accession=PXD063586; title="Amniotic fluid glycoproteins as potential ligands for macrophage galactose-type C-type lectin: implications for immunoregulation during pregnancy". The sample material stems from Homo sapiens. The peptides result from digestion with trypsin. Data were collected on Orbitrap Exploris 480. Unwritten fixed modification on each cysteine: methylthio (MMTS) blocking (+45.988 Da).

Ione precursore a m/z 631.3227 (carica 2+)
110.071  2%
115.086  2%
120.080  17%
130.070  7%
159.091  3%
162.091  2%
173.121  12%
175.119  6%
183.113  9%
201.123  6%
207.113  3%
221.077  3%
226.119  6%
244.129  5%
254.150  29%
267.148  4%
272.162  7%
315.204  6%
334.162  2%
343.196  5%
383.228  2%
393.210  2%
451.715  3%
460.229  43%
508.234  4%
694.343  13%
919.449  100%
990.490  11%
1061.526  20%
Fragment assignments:
* 175.119 = y1
* 508.234 = y4
* 694.343 = y6
* 919.449 = y8
* 460.229 = y8++
* 990.490 = y9
* 1061.526 = y10
* 201.123 = b2
* 272.162 = b3
* 343.196 = b4
* 451.715 = y8-NH3++
* 183.113 = b2-H2O
* 254.150 = b3-H2O
* 315.204 = a4
* 226.119 = int PQ
* 244.129 = int TAA
Assignment: VTAAPQSVCALR, 99%
PTMs: only the fixed ones; Molecular formula: C52H92N16O16S2; Calculated mass: 1260.6319 Da; Precursor error: -0.8 ppm; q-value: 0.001; Taxon: Homo sapiens; Observed mass: 1260.631 Da; Residues the ladder does not order: V1-T2, P5-Q6, S7-V8, C9-L11